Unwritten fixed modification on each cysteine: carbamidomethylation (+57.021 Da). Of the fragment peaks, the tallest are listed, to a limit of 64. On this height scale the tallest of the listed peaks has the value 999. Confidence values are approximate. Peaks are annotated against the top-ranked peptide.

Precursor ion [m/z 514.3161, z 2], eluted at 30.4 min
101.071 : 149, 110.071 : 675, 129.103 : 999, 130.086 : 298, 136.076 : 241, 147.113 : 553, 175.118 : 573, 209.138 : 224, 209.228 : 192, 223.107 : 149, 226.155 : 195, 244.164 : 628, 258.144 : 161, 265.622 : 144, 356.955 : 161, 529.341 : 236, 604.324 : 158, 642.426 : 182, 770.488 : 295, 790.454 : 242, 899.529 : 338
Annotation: y1 +R (175.12) | y5 (529.34) | y6 +I (642.43) | y7 +Q (770.49) | y8 +E (899.53) | b2 +KE (258.14) | Q immonium (101.07)
Best candidate: KEQILAVAR - confident
Modifications: none
Monoisotopic mass: 1026.6186 Da
Share of listed intensity explained: 28%
Bonds covered: 5 of 8
Protein: AP-5 complex subunit sigma-1 (AP5S1, Q9NUS5)
Location: 51-59
Protein's organism: Homo sapiens
Neutral mass: 1026.618 Da
Order not shown by the fragments: L5-A8

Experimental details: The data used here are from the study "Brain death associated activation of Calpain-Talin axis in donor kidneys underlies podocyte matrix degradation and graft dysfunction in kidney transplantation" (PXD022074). The analysed material came from Homo sapiens. Sample details: run type: fraction series; material: kidney cortex biopsy, pooled; fraction: gel slice 20. The digestion used trypsin. Source instrument: Q Exactive HF.